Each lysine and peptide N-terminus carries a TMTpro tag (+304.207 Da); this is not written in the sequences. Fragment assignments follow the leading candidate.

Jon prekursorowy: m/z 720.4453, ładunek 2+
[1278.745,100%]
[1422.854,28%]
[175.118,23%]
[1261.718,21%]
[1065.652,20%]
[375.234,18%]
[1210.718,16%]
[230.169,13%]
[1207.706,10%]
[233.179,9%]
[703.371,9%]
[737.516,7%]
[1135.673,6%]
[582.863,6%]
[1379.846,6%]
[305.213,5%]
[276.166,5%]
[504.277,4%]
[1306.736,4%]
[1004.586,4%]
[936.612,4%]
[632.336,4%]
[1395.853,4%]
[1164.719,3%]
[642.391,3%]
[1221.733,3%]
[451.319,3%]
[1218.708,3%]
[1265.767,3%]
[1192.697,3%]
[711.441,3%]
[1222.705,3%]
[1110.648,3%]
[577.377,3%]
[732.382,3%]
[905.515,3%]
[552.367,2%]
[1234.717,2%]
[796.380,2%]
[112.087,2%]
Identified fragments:
ion	m/z
y1 +R	175.12
y2 +T	276.17
y3 +V	375.23
y4 +E	504.28
y5 +Q	632.34
y6 +A	703.37
b1 +K	737.52
b3 +AQ	936.61
b4 +E	1065.65
b5 +V	1164.72
b5++	582.86
b6 +T	1265.77
p-H2O++	711.44
Imm-R-NH3	112.09
whole tag	305.21
Interpretation: KAQEVTR (99%)
Modified residues: only the fixed ones
Molecular formula: C50[13C]14H112N14[15N]4O18
Calculated monoisotopic mass: 1438.8753 Da
Precursor error: +0.5 ppm
Intensity explained: 31%
Bond coverage: 6 of 6
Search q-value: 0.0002
Source protein: Thyroid hormone-inducible hepatic protein (Thrsp, Q62264)
Protein's organism: Mus musculus
Precursor neutral mass: 1438.876 Da
Order taken from the database: none

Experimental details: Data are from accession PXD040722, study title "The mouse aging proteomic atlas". Sample: Mus musculus. Sample details: strain: C57BL/6J; genotype: wild type; mixed in run: ages 6, 15, 24 and 30 months. The proteins had been digested by trypsin. Mass spectrometer: Orbitrap Fusion Lumos.